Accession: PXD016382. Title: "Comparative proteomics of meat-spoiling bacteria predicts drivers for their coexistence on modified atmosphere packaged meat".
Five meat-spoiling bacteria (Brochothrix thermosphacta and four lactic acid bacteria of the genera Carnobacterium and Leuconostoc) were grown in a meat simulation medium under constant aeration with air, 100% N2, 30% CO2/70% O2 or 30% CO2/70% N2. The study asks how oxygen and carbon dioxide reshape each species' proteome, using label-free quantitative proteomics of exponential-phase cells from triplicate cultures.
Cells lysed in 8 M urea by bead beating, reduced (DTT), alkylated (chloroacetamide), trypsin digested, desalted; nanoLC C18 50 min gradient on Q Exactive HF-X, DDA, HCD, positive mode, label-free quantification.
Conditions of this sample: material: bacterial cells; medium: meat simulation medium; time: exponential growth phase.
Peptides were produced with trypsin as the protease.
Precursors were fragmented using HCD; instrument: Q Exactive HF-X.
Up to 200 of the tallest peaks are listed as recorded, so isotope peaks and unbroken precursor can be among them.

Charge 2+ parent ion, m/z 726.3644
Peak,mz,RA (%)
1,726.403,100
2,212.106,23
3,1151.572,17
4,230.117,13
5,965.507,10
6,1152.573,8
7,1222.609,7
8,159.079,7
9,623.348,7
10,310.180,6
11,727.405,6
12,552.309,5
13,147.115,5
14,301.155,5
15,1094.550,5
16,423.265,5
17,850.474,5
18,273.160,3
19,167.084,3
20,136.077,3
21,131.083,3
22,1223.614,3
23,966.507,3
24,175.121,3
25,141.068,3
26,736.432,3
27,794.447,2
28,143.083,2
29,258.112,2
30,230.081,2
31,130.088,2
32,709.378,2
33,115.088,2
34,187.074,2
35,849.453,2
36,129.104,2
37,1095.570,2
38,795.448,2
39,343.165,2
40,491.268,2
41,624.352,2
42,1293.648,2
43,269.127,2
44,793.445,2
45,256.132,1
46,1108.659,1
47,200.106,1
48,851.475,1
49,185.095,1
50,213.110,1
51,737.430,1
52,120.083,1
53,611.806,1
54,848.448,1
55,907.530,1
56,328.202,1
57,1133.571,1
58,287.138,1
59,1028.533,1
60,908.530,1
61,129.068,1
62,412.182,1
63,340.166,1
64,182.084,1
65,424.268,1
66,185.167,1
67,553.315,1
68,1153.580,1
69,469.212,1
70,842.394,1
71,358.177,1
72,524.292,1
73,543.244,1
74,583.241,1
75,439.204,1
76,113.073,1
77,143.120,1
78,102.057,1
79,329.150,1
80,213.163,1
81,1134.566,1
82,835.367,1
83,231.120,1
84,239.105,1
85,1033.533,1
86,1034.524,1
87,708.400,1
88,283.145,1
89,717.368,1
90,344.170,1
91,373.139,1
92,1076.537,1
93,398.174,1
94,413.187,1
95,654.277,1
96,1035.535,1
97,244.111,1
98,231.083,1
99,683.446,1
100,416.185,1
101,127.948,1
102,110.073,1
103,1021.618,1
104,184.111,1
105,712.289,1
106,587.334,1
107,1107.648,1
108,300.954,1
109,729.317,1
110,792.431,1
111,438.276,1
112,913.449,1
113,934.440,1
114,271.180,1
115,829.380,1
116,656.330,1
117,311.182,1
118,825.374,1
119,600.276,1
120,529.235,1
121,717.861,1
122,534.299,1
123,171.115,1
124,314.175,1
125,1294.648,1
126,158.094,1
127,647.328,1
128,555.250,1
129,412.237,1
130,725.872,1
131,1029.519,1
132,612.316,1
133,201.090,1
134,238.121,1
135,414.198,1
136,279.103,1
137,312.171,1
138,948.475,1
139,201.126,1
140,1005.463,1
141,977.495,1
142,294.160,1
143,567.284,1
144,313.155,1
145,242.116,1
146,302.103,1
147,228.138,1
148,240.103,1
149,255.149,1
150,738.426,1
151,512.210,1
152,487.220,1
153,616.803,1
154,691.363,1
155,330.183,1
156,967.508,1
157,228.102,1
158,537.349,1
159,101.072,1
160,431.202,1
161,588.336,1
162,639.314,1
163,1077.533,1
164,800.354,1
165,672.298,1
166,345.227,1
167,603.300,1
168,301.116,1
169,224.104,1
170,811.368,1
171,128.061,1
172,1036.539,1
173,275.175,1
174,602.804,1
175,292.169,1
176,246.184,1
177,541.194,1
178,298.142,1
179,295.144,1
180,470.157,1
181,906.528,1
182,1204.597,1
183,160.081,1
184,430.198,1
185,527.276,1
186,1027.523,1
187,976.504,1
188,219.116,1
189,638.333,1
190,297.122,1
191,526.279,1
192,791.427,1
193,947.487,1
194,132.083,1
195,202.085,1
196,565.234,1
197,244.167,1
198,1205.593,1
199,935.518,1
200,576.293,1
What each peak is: 101.072: internal AG-CO, 102.057: E immonium, 115.088: internal AA-CO, 129.068: internal AG, 129.104: y_1-H2O+, 130.088: y_1-NH3+, 131.083: a_2+, 136.077: Y immonium, 141.068: b_2-H2O+, 143.083: internal AA, 147.115: y_1+, 159.079: b_2+, 160.081: b_2+ iso1, 187.074: internal GE, 200.106: internal AAG, 201.090: internal AE, 202.085: internal DN-CO, 212.106: b_3-H2O+, 213.110: b_3-H2O+ iso1, 228.138: internal NL, 230.081: internal DN, 230.117: b_3+, 231.083: internal DN iso1, 231.120: b_3+ iso1, 240.103: internal AGE-H2O, 258.112: internal AGE, 273.160: a_4+, 283.145: b_4-H2O+, 287.138: internal SAAG, 292.169: y_2-H2O+, 301.155: b_4+, 302.103: internal GED, 310.180: y_2+, 311.182: y_2+ iso1, 314.175: internal LAE, 329.150: internal AAGE, 330.183: a_5+, 340.166: b_5-H2O+, 343.165: internal DNL, 344.170: internal DNL iso1, 358.177: b_5+, 373.139: internal AGED, 423.265: y_3+, 424.268: y_3+ iso1, 469.212: b_6-H2O+, 487.220: b_6+, 534.299: y_4-H2O+, 552.309: y_4+, 553.315: y_4+ iso1, 567.284: y_10-H2O++, 576.293: y_10++, 602.804: y_11-H2O++, 603.300: y_11-NH3++, 611.806: y_11++, 623.348: y_5+, 624.352: y_5+ iso1, 647.328: y_12++, 736.432: y_6+, 737.430: y_6+ iso1, 811.368: b_9-H2O+, 829.380: b_9+, 850.474: y_7+, 851.475: y_7+ iso1, 947.487: y_8-H2O+, 948.475: y_8-NH3+, 965.507: y_8+, 966.507: y_8+ iso1, 967.508: y_8+ iso2, 1076.537: y_9-H2O+, 1077.533: y_9-H2O+ iso1, 1094.550: y_9+, 1133.571: y_10-H2O+, 1134.566: y_10-H2O+ iso1, 1151.572: y_10+, 1152.573: y_10+ iso1, 1153.580: y_10+ iso2, 1204.597: y_11-H2O+, 1205.593: y_11-H2O+ iso1, 1222.609: y_11+, 1223.614: y_11+ iso1, 1293.648: y_12+, 1294.648: y_12+ iso1
Peptide call: ASAAGEDNLAELYK (firm, 99%)
Theoretical neutral mass: 1450.6940 Da
Precursor error: +13.9 ppm
Share of listed intensity explained: 51%
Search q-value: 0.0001
Taxon: Leuconostoc gelidum
Measured neutral mass: 1450.714 Da
Likely also present: IVVYHATENLGGAGGFNQAVR (3+, m/z 725.05): 175.121: y_1+, 213.163: b_2+, 345.227: y_3+, 587.334: y_5+, 791.427: y_7+, 848.448: y_8+, 976.504: y_10+, 1033.533: y_11+